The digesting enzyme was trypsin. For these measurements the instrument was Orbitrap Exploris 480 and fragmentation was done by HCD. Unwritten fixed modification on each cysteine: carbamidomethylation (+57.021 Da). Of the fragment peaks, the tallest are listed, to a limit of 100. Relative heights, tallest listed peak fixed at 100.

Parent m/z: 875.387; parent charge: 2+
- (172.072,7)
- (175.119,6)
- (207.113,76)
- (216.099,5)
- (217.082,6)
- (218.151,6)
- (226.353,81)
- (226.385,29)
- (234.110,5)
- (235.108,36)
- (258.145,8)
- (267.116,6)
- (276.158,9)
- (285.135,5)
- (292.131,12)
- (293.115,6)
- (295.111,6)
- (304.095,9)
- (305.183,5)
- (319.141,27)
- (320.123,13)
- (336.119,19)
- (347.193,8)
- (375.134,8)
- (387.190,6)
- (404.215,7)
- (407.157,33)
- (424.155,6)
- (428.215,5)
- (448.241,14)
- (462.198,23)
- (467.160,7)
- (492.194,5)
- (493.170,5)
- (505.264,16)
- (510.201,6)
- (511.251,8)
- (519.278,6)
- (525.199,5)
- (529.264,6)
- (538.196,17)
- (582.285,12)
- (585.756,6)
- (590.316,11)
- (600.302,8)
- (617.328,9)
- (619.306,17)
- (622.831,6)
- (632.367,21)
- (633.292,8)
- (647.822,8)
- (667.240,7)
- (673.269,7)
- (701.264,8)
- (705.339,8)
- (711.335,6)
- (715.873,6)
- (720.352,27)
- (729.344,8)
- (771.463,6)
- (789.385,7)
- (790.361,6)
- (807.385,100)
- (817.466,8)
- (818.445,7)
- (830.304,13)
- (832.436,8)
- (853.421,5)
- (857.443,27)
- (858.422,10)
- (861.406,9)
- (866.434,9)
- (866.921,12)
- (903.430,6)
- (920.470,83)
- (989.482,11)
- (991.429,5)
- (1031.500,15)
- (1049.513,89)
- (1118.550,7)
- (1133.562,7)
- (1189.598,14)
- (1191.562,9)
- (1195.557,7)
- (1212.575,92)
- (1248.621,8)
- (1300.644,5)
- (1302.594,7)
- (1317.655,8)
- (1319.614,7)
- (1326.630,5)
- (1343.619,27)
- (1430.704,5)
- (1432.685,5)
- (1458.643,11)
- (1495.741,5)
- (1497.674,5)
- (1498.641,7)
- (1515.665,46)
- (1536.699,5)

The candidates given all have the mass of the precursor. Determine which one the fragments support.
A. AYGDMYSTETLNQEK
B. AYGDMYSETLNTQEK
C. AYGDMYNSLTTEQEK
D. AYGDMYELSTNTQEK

AYGDMYELSTNTQEK, candidate D.

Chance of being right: 99%
Assignments: 207.113 a2; 216.099 int. TN; 235.108 b2; 258.145 y2-H2O; 267.116 int. MY-CO; 276.158 y2; 292.131 b3; 293.115 int. YE; 295.111 int. MY; 304.095 int. GDM; 336.119 int. YGD; 387.190 y3-NH3; 404.215 y3; 407.157 b4; 424.155 int. MYE; 467.160 int. YGDM; 505.264 y4; 510.201 a5; 538.196 b5; 619.306 y5; 673.269 a6; 701.264 b6; 720.352 y6; 790.361 y7-NH3; 807.385 y7; 830.304 b7; 920.470 y8; 1031.500 y9-H2O; 1049.513 y9; 1195.557 y10-NH3; 1212.575 y10; 1343.619 y11; 1458.643 y12; 1498.641 y13-NH3; 1515.665 y13